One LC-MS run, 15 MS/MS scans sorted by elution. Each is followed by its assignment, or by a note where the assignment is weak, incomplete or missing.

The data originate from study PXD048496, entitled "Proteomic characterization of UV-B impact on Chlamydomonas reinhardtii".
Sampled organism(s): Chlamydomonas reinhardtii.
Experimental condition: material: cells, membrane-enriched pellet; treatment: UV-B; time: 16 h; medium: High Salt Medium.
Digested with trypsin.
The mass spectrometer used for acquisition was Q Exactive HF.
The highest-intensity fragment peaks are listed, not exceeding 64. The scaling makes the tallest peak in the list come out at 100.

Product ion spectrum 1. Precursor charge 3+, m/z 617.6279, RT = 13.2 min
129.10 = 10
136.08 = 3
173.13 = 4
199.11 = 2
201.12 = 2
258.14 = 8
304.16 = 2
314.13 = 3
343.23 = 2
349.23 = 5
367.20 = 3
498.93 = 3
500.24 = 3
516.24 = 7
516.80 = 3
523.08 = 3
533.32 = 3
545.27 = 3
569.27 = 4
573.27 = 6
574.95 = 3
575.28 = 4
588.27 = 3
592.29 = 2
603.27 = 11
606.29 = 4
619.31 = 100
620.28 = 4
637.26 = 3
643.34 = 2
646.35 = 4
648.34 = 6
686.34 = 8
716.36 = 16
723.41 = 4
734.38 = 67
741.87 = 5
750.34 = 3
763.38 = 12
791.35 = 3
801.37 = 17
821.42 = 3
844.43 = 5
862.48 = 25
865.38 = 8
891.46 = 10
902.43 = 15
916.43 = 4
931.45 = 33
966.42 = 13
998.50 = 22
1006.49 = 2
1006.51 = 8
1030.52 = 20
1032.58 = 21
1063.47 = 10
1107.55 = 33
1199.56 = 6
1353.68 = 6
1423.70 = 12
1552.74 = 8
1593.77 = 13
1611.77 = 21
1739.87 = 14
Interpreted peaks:
- y4, 516.24
- y5, 603.27
- y6, 716.36
- y7, 844.43
- y8, 931.45
- y9, 1030.52
- y13, 1423.70
- y14, 1552.74
- y10-H2O^2, 575.28
Proposed sequence: EAPEANAHVSQLSPEDR via the M+1 peak
Probability correct: 0.90
Observed mass: 1849.862 Da (M+1 peak)
Order not shown by the fragments: E1-P3, A5-H8, P14-R17

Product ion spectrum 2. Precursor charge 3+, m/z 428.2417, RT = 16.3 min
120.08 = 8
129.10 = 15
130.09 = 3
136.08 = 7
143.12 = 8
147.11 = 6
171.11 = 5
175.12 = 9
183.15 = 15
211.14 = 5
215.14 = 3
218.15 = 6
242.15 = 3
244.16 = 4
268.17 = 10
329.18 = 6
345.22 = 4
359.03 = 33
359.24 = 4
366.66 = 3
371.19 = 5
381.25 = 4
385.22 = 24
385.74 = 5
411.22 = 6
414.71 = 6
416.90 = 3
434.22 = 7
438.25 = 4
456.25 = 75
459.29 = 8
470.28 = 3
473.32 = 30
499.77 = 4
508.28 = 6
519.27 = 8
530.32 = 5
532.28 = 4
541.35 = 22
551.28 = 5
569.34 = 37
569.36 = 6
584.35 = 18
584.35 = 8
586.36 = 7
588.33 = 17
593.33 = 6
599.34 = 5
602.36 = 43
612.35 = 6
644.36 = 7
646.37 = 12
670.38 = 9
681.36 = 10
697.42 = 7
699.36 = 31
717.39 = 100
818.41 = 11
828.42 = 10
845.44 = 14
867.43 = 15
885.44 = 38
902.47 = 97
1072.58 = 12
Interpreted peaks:
- y1, 147.11
- y4, 473.32
- y5, 602.36
- y6, 717.39
- y7, 845.44
- y8, 902.47
- y9^2, 508.28
- y10, 1072.58
- y11^2, 593.33
- b2, 211.14
- b3, 268.17
- b4, 381.25
- b7, 681.36
- y1-H2O, 129.10
- y1-NH3, 130.09
- y5-H2O, 584.35
- y7-NH3, 828.42
- y7-NH3^2, 414.71
- y8-NH3, 885.44
- y9-NH3^2, 499.77
- a2, 183.15
- internal LG-CO, 143.12
- internal LG, 171.11
- internal EGRL, 456.25
Proposed sequence: PLGLGQDEGRLK
Probability correct: 0.99
Observed mass: 1281.703 Da
Order not shown by the fragments: G9-L11

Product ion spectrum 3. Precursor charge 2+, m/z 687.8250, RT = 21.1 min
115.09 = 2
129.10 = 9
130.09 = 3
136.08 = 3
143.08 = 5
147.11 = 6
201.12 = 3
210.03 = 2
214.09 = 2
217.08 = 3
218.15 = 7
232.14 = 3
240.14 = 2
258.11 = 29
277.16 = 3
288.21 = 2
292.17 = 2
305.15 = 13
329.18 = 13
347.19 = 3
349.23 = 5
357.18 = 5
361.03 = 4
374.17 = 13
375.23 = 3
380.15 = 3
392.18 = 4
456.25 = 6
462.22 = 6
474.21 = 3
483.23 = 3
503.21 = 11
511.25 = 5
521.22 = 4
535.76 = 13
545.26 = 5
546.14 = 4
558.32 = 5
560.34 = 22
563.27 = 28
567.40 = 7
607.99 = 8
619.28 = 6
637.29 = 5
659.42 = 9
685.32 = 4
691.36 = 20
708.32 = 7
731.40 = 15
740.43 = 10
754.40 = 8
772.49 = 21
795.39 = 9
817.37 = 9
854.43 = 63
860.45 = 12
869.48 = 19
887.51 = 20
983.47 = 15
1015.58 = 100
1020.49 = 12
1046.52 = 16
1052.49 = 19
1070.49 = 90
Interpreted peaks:
- y1, 147.11
- y2, 218.15
- y3, 347.19
- y4, 462.22
- y5, 563.27
- y6, 691.36
- y7, 854.43
- y8, 983.47
- y9, 1070.49
- y9^2, 535.76
- b2, 305.15
- b3, 392.18
- b4, 521.22
- y1-H2O, 129.10
- y1-NH3, 130.09
- y2-NH3, 201.12
- y3-H2O, 329.18
- y5-H2O, 545.26
- y8-H2O^2, 483.23
- y9-H2O, 1052.49
- b3-H2O, 374.17
- b4-H2O, 503.21
- a2, 277.16
- internal SE, 217.08
- internal YK, 292.17
- internal SEY, 380.15
- immonium Y, 136.08
Proposed sequence: [+27.9949]-YLSEYKTDEAK
Probability correct: 0.80
Observed mass: 1373.635 Da

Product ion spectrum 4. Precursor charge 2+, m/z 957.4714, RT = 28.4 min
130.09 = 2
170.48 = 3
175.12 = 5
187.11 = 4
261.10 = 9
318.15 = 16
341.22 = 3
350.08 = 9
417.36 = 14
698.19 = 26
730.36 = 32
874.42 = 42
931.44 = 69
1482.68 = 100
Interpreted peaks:
- y7, 730.36
- y9, 874.42
- y10, 931.44
- y15, 1482.68
- b3, 318.15
- y1-NH3, 130.09
Proposed sequence: VAM[+15.9949]LSYSTLGSGSGPDVQK via the M+1 peak
Probability correct: 0.90
Observed mass: 1912.928 Da (M+1 peak)
Order not shown by the fragments: V1-M3, S5-L9, S11-G12, S13-K19

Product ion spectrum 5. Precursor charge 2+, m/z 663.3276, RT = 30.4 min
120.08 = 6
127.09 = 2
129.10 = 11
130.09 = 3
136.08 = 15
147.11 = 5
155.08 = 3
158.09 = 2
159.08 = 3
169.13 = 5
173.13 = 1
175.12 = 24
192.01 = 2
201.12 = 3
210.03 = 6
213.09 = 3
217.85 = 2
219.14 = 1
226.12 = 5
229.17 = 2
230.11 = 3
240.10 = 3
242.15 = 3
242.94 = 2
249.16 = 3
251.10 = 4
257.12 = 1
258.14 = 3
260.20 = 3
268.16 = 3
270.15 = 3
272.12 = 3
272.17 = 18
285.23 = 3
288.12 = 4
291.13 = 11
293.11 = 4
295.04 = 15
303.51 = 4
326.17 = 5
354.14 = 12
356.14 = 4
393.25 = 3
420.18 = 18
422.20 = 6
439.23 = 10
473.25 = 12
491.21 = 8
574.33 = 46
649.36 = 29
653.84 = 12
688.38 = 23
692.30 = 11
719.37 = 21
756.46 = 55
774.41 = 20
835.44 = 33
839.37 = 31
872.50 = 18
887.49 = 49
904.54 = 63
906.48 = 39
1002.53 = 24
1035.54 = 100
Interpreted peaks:
- y1, 175.12
- y5, 574.33
- y6, 688.38
- y7, 835.44
- y8, 906.48
- y9, 1035.54
- b2, 291.13
- b3, 420.18
- b4, 491.21
- y1-NH3, 158.09
- internal PSS, 272.12
- immonium F, 120.08
- immonium Y, 136.08
Proposed sequence: [+27.9949]-VYEAFNPSSKR
Probability correct: 0.90
Observed mass: 1324.641 Da
Order not shown by the fragments: V1-Y2, P7-K10

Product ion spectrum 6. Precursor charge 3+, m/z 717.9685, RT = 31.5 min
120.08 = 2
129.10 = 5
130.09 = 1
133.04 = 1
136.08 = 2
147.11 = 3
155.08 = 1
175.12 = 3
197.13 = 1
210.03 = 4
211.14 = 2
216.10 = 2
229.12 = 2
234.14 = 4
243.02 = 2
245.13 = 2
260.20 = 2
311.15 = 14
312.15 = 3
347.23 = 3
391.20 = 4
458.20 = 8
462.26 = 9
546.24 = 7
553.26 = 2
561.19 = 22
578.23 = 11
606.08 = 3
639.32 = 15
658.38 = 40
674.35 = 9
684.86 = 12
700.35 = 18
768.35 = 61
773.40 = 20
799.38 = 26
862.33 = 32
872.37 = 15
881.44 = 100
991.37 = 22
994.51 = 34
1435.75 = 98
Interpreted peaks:
- y1, 147.11
- y2, 234.14
- y3, 347.23
- y4, 462.26
- y6, 658.38
- y7, 773.40
- b4, 561.19
- b7, 862.33
- b8, 991.37
- y1-H2O, 129.10
- y1-NH3, 130.09
- internal DPV, 312.15
- immonium F, 120.08
- immonium C(cam), 133.04
Proposed sequence: C[+39.9949]TC[+57.0215]RPGFENNC[+57.0215]DPVDISK
Probability correct: 0.70
Observed mass: 2150.884 Da

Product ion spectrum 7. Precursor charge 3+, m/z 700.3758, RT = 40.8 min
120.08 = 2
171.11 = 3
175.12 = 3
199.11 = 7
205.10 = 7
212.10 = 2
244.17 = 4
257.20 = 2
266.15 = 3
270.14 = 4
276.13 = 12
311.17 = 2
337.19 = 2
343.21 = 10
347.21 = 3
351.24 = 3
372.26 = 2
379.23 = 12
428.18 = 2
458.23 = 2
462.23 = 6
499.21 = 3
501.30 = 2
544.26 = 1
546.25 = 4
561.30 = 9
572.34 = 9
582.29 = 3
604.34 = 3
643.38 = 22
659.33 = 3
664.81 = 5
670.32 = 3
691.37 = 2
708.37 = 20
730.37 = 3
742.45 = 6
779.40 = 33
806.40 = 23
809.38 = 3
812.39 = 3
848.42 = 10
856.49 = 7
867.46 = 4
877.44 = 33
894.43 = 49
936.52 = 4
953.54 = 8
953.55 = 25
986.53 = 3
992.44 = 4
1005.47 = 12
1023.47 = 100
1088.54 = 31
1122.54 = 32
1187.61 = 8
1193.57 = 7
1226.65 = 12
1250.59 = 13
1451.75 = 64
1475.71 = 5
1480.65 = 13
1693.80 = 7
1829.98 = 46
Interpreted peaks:
- y2, 244.17
- y3, 372.26
- y4, 501.30
- y5, 572.34
- y6, 643.38
- y8, 856.49
- y9, 953.54
- y12, 1226.65
- y14, 1451.75
- y18, 1829.98
- b2, 199.11
- b3, 270.14
- y11-H2O^2, 561.30
- a2, 171.11
- internal APP, 266.15
- internal PNV, 311.17
- internal APPA, 337.19
- internal LAPP, 379.23
- internal PQSD, 428.18
- internal PQSDA, 499.21
- internal PNVAAE, 582.29
- internal PPALPQ, 604.34
Proposed sequence: [+27.9949]-GLAPPALPQSDAPNVAAEKPK
Probability correct: 0.85
Observed mass: 2098.106 Da
Order not shown by the fragments: G1-L2, P4-L7, P8-Q9, S10-A12, N14-V15, P20-K21

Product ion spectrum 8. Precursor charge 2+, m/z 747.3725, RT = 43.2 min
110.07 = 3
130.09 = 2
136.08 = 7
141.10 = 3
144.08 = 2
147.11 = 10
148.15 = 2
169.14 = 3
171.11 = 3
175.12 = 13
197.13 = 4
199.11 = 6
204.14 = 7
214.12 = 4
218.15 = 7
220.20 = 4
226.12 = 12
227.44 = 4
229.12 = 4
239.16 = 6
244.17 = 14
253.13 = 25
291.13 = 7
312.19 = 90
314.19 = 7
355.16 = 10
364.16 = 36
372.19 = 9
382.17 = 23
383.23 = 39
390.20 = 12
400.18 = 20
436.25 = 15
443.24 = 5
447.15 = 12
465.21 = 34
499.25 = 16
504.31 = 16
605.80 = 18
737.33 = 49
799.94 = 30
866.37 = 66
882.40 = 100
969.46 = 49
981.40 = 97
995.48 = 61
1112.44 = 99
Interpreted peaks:
- y1, 147.11
- y2, 218.15
- y4, 436.25
- y8, 882.40
- y9, 995.48
- b3, 400.18
- b4, 499.25
- b8^2, 465.21
- y1-NH3, 130.09
- b2-H2O, 253.13
- b3-H2O, 382.17
- a3, 372.19
- internal GMEE, 447.15
Proposed sequence: [+27.9949]-NKEVIGMEEFAAK
Probability correct: 0.60
Observed mass: 1492.730 Da

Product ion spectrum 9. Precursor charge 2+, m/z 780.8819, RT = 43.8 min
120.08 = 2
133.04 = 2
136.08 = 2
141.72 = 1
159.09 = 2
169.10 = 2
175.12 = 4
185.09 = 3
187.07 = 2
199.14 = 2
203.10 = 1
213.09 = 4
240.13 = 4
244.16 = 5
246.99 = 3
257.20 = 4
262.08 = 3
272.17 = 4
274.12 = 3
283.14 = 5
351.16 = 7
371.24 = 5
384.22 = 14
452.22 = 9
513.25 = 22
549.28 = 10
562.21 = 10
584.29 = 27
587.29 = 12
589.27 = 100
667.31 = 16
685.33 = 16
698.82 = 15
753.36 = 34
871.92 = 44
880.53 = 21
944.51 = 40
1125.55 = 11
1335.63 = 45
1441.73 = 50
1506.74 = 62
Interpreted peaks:
- y5, 589.27
- b3, 384.22
- b4, 513.25
- b5, 584.29
- b6, 685.33
- internal PGQ, 283.14
- immonium C(cam), 133.04
Proposed sequence: [+27.9949]-IELEATSTVPGQC[+57.0215]K
Probability correct: 0.25
Observed mass: 1559.749 Da

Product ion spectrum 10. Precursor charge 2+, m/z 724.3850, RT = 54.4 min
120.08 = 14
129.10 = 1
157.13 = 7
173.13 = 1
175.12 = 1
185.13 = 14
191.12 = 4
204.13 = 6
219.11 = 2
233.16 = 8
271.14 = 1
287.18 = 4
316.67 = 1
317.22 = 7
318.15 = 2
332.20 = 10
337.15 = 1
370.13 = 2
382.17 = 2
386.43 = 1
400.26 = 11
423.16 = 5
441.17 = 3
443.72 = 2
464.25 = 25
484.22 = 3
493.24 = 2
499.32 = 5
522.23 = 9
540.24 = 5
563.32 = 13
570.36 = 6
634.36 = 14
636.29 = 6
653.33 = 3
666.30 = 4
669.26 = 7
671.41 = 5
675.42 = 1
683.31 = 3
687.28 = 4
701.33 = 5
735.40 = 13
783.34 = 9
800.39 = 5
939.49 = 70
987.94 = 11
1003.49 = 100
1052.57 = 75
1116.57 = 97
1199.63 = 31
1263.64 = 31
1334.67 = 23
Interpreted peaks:
- y2, 204.13
- y3, 317.22
- y4, 464.25
- y5, 563.32
- y6, 634.36
- y7, 735.40
- y10, 1003.49
- y11, 1116.57
- y12, 1263.64
- y13, 1334.67
- b2, 185.13
- b3, 332.20
- y1-H2O, 129.10
- y4-CH4SO, 400.26
- y5-CH4SO, 499.32
- y6-CH4SO, 570.36
- y7-CH4SO, 671.41
- y10-CH4SO, 939.49
- y10-H2O^2, 493.24
- y11-CH4SO, 1052.57
- a2, 157.13
- internal AF-CO, 191.12
- internal AF, 219.11
- internal AVM[+15.9949], 318.15
- internal D[-18.0106]GNT, 370.13
- internal LD[-18.0106]GN, 382.17
- immonium F, 120.08
Proposed sequence: IAFLD[-18.0106]GNTAVM[+15.9949]LGK
Probability correct: 0.85
Observed mass: 1446.755 Da
Order not shown by the fragments: D5-N7, G13-K14

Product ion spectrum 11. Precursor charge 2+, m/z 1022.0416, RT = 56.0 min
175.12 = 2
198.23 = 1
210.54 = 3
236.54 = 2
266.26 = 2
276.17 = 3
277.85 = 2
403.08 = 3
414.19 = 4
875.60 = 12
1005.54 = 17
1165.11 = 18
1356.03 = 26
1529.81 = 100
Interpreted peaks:
- y1, 175.12
- y2, 276.17
- y14, 1529.81
- b4, 414.19
Proposed sequence: ADLNVPLDKATLAITDDTR via the M+1 peak
Probability correct: 0.90
Observed mass: 2042.069 Da (M+1 peak)
Order not shown by the fragments: A1-N4, P6-D17

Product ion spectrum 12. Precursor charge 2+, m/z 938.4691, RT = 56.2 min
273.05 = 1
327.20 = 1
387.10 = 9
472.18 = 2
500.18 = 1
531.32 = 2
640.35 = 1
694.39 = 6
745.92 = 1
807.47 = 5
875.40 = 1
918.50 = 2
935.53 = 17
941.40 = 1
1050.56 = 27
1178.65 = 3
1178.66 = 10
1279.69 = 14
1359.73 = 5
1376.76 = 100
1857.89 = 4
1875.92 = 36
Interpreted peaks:
- y5, 531.32
- y6, 694.39
- y7, 807.47
- y8, 935.53
- y9, 1050.56
- y10, 1178.65
- y11, 1279.69
- y11^2, 640.35
- y12, 1376.76
- b2, 273.05
- b3, 387.10
- b4, 500.18
- b8, 941.40
- y8-NH3, 918.50
- y12-NH3, 1359.73
- a4, 472.18
- prec, 1875.92
- internal PTK, 327.20
Proposed sequence: C[+39.9949]ENLPTKDQLYATIAR
Probability correct: 0.75
Observed mass: 1874.924 Da

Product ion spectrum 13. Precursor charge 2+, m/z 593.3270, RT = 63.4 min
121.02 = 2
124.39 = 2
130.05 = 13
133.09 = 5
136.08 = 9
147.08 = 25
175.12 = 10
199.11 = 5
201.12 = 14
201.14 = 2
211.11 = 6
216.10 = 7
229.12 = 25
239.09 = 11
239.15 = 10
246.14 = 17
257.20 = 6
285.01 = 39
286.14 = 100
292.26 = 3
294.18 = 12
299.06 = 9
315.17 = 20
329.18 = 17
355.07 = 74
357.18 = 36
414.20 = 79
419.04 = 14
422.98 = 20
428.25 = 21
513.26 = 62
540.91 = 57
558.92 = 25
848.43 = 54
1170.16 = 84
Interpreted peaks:
- y1, 147.08
- y2, 246.14
- b1, 130.05
- b2, 229.12
- b3, 286.14
- b4, 357.18
- b5, 414.20
- b6, 513.26
- b2-H2O, 211.11
- a2, 201.12
- a4, 329.18
- internal TN, 216.10
- internal VTN, 315.17
Proposed sequence: [+27.9949]-TVGAGVVTNIVQ
Probability correct: 0.90
Observed mass: 1184.639 Da
Order not shown by the fragments: V7-I10

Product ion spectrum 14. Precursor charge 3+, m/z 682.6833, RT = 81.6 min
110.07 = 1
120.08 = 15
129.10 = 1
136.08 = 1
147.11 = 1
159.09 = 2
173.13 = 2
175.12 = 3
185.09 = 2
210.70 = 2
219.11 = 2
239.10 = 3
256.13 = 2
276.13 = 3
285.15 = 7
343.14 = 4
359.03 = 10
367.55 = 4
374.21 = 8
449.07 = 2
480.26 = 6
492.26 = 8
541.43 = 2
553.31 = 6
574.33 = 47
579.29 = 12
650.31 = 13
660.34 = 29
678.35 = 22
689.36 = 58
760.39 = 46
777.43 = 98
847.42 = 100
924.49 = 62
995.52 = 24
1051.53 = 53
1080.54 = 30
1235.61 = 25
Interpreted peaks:
- y1, 175.12
- y3, 374.21
- y5, 574.33
- y6, 689.36
- y7, 760.39
- y8, 847.42
- y10, 1051.53
- b2, 185.09
- b3, 256.13
- b5, 492.26
- b6, 579.29
- b7, 678.35
- b8, 777.43
- b9, 924.49
- b10, 995.52
- b7-H2O, 660.34
- internal FA, 219.11
- internal FAG, 276.13
- immonium H, 110.07
- immonium F, 120.08
Proposed sequence: [+27.9949]-VGAVHSVVFAGFSADSLAQR
Probability correct: 0.80
Observed mass: 2045.028 Da

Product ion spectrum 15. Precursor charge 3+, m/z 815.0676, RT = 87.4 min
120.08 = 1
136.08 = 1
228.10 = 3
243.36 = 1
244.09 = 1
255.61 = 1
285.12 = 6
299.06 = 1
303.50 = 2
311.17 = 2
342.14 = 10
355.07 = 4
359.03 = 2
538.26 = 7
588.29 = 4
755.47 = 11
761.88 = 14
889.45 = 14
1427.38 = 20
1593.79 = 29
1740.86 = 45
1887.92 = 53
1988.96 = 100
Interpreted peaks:
- y13^2, 761.88
- y14, 1593.79
- y15, 1740.86
- y16, 1887.92
- y17, 1988.96
- b3, 228.10
- b4, 285.12
- b5, 342.14
- b7-H2O, 538.26
- immonium F, 120.08
- immonium Y, 136.08
Proposed sequence: [+27.9949]-GAAGGLTFFAPSEERLESGLYSR
Probability correct: 0.35
Observed mass: 2442.181 Da